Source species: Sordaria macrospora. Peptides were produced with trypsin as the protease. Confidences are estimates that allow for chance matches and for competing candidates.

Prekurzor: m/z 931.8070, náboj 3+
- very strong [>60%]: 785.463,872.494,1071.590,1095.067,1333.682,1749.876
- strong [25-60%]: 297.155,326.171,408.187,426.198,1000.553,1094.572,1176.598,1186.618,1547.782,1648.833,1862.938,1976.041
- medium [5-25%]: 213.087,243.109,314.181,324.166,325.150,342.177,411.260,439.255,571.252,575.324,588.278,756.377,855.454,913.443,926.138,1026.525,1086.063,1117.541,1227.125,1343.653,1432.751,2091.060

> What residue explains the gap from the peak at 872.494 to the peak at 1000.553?
The match is glutamine (Q): gap 128.059, residue mass 128.059.

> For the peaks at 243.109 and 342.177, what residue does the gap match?
The interval measures 99.068 and matches valine (V), residue mass 99.068.

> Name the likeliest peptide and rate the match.
QGGVTYPDLITTDVFDAQSPLNTGKR
ID confidence: 99%

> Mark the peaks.
ion	m/z
y5	575.324
y7	785.463
y8	872.494
y9	1000.553
y10	1071.590
y11	1186.618
y12	1333.682
y13	1432.751
y14	1547.782
y15	1648.833
y16	1749.876
y18	1976.041
y19	2091.060
y20²⁺	1094.572
b3	243.109
b4	342.177
b4-H2O	324.166
b4-NH3	325.150
b5-NH3	426.198
b6-H2O	588.278
b9-H2O	913.443
b10-H2O	1026.525
b13-H2O	1343.653
a4	314.181
p-NH3³⁺	926.138
int(PD)	213.087
int(PDL)	326.171
int(PDLI)	439.255

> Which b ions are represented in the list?
b3 and b4.

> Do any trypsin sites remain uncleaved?
Count: 1. Location: after K25.

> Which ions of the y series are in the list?
y5, y7, y8, y9, y10, y11, y12, y13, y14, y15, y16, y18, y19 and y20.